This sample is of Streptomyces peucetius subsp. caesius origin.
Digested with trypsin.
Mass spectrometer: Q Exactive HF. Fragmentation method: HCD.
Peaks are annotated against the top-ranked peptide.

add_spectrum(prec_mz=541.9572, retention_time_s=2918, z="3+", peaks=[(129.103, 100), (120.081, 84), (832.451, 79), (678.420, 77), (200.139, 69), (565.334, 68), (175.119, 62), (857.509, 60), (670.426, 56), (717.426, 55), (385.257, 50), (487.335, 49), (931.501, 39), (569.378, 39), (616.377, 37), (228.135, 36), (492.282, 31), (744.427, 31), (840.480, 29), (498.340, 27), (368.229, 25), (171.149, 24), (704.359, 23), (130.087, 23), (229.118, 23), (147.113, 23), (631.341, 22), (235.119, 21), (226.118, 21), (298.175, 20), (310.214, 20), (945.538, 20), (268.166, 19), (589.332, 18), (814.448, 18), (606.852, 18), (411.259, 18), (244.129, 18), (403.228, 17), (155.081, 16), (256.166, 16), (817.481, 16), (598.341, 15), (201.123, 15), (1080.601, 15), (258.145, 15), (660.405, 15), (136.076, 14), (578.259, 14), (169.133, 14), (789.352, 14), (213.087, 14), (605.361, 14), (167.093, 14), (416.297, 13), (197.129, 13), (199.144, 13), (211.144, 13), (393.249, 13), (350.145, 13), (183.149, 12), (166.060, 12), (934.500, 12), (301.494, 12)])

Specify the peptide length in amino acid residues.
14 residues long.

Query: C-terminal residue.
It is arginine (R).

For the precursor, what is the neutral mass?
It comes to 1622.850 Da, via (m/z − 1.00728) × 3.

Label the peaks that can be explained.
120.081 imm F, 175.119 y1, 235.119 b2, 350.145 b3, 368.229 y3-NH3, 385.257 y3, 498.340 y4, 569.378 y5, 578.259 b5, 670.426 y6, 789.352 b7-H2O

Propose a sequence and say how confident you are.
PHDIDQTFTALPLR (99%)

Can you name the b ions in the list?
b2, b3 and b5.

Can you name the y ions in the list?
y1, y3, y4, y5 and y6.

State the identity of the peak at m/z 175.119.
The identity of the m/z 175.119 peak is y1: the last residue (R), charge 1+.